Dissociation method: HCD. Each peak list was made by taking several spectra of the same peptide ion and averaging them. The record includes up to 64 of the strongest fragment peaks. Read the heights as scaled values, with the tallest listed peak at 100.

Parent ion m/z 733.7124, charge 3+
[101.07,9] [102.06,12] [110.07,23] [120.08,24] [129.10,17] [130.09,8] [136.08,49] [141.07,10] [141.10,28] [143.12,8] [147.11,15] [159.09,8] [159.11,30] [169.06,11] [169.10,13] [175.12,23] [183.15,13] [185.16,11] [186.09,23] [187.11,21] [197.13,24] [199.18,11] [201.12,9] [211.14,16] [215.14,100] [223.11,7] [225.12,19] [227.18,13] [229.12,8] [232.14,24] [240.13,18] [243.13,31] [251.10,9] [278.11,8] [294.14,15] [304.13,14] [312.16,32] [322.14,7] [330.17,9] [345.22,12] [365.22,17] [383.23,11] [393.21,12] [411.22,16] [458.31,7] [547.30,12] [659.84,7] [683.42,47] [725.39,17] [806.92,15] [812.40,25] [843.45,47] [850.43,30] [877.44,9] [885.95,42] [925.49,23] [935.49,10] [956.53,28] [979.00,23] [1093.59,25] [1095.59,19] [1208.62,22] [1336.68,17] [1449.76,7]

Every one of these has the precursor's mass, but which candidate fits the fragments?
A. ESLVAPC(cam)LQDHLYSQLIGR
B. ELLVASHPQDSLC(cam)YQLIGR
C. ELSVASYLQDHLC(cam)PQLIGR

Which one? C, ELSVASYLQDHLC(cam)PQLIGR. Compare the matched b and y ions: 8 for A, 8 for B and 20 for C.

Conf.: 99%
Annotation: [(175.12, "y1"), (232.14, "y2"), (345.22, "y3"), (458.31, "y4"), (683.42, "y6"), (843.45, "y7"), (956.53, "y8"), (1093.59, "y9"), (547.30, "y9 2+"), (1208.62, "y10"), (1336.68, "y11"), (1449.76, "y12"), (725.39, "y12 2+"), (806.92, "y13 2+"), (850.43, "y14 2+"), (885.95, "y15 2+"), (935.49, "y16 2+"), (979.00, "y17 2+"), (243.13, "b2"), (330.17, "b3"), (659.84, "y11-H2O 2+"), (877.44, "y15-NH3 2+"), (225.12, "b2-H2O"), (312.16, "b3-H2O"), (411.22, "b4-H2O"), (102.06, "a1"), (215.14, "a2"), (159.11, "internal SV-CO"), (169.10, "internal SV-H2O"), (187.11, "internal SV"), (199.18, "internal LI-CO"), (201.12, "internal LS"), (223.11, "internal SY-CO"), (227.18, "internal LI"), (251.10, "internal SY"), (304.13, "internal ASY-H2O"), (322.14, "internal ASY"), (101.07, "Q immonium"), (110.07, "H immonium"), (136.08, "Y immonium")]